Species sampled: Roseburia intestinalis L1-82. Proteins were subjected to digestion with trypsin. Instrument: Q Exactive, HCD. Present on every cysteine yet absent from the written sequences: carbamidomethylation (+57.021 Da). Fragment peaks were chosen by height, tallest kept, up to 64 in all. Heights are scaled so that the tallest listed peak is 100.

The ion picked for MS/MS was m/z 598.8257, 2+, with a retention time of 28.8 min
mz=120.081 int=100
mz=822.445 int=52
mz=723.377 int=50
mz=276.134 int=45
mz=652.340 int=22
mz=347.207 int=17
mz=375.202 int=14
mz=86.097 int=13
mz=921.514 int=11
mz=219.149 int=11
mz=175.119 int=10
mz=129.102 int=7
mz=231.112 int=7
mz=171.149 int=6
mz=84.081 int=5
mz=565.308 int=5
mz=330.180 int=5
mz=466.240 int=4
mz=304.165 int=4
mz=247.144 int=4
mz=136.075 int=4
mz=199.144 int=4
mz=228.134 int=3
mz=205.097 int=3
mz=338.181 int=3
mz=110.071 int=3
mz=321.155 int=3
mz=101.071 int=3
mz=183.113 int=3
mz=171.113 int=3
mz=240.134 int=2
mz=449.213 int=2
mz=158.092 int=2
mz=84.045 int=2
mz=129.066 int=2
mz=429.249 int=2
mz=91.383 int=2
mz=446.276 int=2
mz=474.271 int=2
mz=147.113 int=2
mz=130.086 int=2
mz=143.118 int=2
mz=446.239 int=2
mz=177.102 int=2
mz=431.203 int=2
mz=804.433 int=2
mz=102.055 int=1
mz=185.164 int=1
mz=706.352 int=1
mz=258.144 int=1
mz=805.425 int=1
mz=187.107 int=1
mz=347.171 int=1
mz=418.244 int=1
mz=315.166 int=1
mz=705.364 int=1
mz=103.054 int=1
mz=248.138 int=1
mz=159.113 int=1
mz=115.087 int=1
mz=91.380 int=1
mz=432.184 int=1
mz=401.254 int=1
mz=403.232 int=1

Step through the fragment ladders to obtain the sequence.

The precursor ion (m/z 598.8257, charge 2+) has a neutral mass of 1195.637 Da.

y ions in order from the C-terminus, measured from water plus a proton (19.018):
y1 175.119: +156.101 = R
y2 338.181: +163.062 = Y
y3 466.240: +128.059 = Q
y4 565.308: +99.068 = V
y5 652.340: +87.032 = S
y6 723.377: +71.037 = A
y7 822.445: +99.068 = V
y8 921.514: +99.069 = V
Last y -> MH+ (whole peptide): 275.13 = a mass that would fit F + Q, or K + M(+15.99)

The b-ion series, read from the N-terminus, with a start of 1.007 (one proton):
b? 129.066: +128.059 = a mass that would fit Q, or A + G
b? 276.134: +147.068 = F
b? 375.202: +99.068 = V
b? 474.271: +99.069 = V

What the steps support is [128.059 Da]FVVASVQYR; they leave the rest open.

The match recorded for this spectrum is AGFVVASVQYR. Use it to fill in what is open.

128.059 Da is AG, whose residues add up to 128.059.
Calculated mass 1195.635 Da; observed 1195.637 Da.

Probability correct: 0.99
Ions assigned:
ion	m/z
F immonium	120.081
y7	822.445
y6	723.377
b3	276.134
y5	652.340
a4	347.207
b4	375.202
y8	921.514
internal FV-CO	219.149
y1	175.119
internal VV-CO	171.149
y4	565.308
y3	466.240
internal GFV	304.165
internal FV	247.144
Y immonium	136.075
internal VV	199.144
internal VQ	228.134
internal GF	205.097
y2	338.181
y2-NH3	321.155
a2	101.071
internal VA	171.113
internal VAS-H2O	240.134
y3-NH3	449.213
y1-NH3	158.092
Q-NH3 immonium	84.045
b2	129.066
a5	446.276
b5	474.271
internal VA-CO	143.118
internal GF-CO	177.102
y7-H2O	804.433
y6-NH3	706.352
internal VAS	258.144
y7-NH3	805.425
internal SV	187.107
internal SVQ	315.166
y6-H2O	705.364
a3	248.138
internal SV-CO	159.113
internal GFVV	403.232